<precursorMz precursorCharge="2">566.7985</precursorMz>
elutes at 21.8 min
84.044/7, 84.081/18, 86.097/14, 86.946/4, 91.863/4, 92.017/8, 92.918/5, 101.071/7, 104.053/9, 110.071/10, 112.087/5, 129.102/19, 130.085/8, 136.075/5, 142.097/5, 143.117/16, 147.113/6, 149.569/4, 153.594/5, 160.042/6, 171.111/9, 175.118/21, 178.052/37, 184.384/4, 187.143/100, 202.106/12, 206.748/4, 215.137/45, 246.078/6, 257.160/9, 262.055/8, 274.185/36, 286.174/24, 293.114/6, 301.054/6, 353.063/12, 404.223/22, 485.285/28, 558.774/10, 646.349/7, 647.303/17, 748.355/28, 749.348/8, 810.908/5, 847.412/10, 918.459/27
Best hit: TIAVTGADGTAR
Posterior probability: 99%
Calculated mass: 1131.5884 Da; Matched intensity: 49%; Backbone bonds with an ion: 6 of 11; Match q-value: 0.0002; Organism: Nitrospira moscoviensis; Measured neutral mass: 1131.582 Da; Order taken from the database: T1-I2, G6-D8, G9-A11
Identified fragments:
86.097,Imm-L/I
112.087,Imm-R-NH3
143.117,internal-AV-CO
171.111,internal-AV
175.118,y_1
187.143,a_2
215.137,b_2
286.174,b_3
404.223,y_4
647.303,y_7
748.355,y_8
918.459,y_10

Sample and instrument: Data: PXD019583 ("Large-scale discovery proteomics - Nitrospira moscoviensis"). The sample analysed here came from Nitrospira moscoviensis. Recorded for this sample: run type: fraction series; strain: M-1; genome: NZ_CP011801.1; material: cells; medium: NOB mineral salts medium with nitrite; setting: membrane bioreactor, steady state; extract: soluble protein fraction, high pH reversed-phase fractionated; fraction: high pH fraction 2. Proteins were digested with trypsin. Acquired on Q Exactive.